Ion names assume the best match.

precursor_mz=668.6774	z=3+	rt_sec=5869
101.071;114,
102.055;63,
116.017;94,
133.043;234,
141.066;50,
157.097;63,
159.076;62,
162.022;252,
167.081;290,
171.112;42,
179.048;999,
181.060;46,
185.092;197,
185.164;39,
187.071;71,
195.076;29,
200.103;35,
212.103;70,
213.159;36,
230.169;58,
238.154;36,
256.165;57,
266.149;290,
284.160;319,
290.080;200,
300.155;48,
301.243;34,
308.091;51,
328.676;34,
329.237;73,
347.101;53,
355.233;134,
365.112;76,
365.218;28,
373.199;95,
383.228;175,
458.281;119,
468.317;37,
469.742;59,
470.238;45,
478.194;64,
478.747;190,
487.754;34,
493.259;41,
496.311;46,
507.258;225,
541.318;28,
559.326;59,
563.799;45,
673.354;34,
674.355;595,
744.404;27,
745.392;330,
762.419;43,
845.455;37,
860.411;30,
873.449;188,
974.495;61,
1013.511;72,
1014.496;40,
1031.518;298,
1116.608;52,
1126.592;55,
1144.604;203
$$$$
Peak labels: 179.048 (y_1 +C(cam)); 308.091 (y_2 +E); 365.112 (y_3 +G); 478.194 (y_4 +L); 860.411 (y_8); 329.237 (b_1 +(tmt)-V); 458.281 (b_2 +E); 559.326 (b_3 +T); 674.355 (b_4 +D); 745.392 (b_5 +A); 873.449 (b_6 +Q); 974.495 (b_7 +T); 1031.518 (b_8 +G); 1144.604 (b_9 +L); 290.080 (y_2-H2O); 347.101 (y_3-H2O); 541.318 (b_3-H2O); 1013.511 (b_8-H2O); 1014.496 (b_8-NH3); 1126.592 (b_9-H2O); 301.243 (a_1); 845.455 (a_6); 1116.608 (a_9); 141.066 (int. TG-H2O); 157.097 (int. PS-CO); 159.076 (int. TG); 167.081 (int. PS-H2O); 171.112 (int. GL); 185.092 (int. PS); 185.164 (int. VL-CO); 187.071 (int. DA); 200.103 (int. AQ); 213.159 (int. VL); 266.149 (int. PSV-H2O); 284.160 (int. PSV); 300.155 (int. LGE); 383.228 (int. PSVV); 496.311 (int. PSVVL); 101.071 (immonium Q); 102.055 (immonium E); 133.043 (immonium C(cam)); 230.169 (intact tag)
First choice: (tmt)-VETDAQTGLPSVVLGEC(cam) (very strong)
Mods: a TMT 6/10/11-plex tag on the N-terminus and carbamidomethylation on C17
Molecular formula: C82[13C]4H143N20[15N]O31S
Monoisotopic mass: 2003.0084 Da
Precursor error: +1.0 ppm
Intensity explained: 78%
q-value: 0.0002
Termini: one end was not made by the enzyme

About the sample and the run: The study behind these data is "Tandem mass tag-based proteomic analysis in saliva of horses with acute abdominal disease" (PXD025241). The analysed material came from Equus caballus. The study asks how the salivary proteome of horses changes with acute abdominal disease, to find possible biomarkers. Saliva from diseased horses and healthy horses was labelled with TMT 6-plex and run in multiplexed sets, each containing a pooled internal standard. The digest was prepared with trypsin. Data acquired on Q Exactive Plus.